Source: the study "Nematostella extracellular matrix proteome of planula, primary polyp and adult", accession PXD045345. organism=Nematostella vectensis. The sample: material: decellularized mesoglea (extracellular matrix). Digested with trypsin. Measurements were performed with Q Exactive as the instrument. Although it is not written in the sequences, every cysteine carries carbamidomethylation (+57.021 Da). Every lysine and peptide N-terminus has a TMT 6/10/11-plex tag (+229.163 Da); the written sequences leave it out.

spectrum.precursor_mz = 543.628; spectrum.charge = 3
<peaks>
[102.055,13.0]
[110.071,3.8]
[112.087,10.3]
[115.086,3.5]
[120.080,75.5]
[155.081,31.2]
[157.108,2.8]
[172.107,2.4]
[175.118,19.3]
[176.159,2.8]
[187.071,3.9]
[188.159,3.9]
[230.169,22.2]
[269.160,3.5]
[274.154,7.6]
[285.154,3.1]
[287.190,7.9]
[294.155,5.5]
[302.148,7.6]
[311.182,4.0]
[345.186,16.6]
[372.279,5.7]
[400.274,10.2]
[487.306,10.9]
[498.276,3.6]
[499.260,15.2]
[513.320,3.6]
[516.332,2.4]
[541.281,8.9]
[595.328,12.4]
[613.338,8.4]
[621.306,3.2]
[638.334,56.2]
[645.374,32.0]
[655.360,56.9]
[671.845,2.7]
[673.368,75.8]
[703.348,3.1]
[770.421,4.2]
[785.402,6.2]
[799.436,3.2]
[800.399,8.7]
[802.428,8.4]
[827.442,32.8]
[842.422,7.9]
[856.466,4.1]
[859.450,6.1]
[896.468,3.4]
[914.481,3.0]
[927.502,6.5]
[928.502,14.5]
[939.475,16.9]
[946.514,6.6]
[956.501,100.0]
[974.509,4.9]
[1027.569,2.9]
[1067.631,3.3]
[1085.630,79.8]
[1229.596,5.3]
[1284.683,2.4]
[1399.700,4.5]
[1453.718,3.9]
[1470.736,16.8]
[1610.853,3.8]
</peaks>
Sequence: GLSGEPGFPGRP(ox)GR, probability 0.75; none of these, probability 0.25
Marked peaks: 175.118 [y1+], 345.186 [y3+], 655.360 [y6+], 802.428 [y7+], 859.450 [y8+], 956.501 [y9+], 1229.596 [y12+], 671.845 [y13++], 287.190 [b1+], 400.274 [b2+], 487.306 [b3+], 673.368 [b5+], 770.421 [b6+], 827.442 [b7+], 974.509 [b8+], 1284.683 [b11+], 157.108 [y1-H2O+], 541.281 [y5-NH3+], 638.334 [y6-NH3+], 785.402 [y7-NH3+], 842.422 [y8-NH3+], 939.475 [y9-NH3+], 372.279 [a2+], 645.374 [a5+], 946.514 [a8+], 155.081 [int(PG)], 187.071 [int(GE)], 302.148 [int(PGF)], 311.182 [int(PGR)], 102.055 [immonium E], 112.087 [immonium R-NH3], 120.080 [immonium F], 230.169 [cleaved tag]